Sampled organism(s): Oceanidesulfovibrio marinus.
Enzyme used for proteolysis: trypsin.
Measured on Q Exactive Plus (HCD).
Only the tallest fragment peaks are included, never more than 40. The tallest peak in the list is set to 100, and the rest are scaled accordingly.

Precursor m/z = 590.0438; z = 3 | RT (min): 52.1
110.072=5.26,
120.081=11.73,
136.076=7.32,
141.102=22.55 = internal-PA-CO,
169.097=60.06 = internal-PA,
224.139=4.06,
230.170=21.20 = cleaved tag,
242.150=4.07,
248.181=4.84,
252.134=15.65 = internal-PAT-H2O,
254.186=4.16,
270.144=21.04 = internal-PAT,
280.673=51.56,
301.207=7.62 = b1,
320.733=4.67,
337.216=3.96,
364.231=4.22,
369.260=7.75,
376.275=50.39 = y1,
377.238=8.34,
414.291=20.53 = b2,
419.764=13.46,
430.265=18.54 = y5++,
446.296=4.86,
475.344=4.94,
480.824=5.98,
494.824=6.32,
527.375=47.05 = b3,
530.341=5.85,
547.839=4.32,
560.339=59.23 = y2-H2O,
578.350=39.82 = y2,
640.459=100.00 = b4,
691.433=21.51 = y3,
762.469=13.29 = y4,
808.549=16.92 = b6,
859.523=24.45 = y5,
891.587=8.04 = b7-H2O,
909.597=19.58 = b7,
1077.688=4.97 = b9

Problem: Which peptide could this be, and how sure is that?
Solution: (tmt)-AIILPATPAIW(ox)K(tmt)
Estimated confidence: 90%

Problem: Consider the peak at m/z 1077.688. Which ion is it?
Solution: m/z 1077.688 represents b9, namely the first 9 residues (AIILPATPA), charge 1+.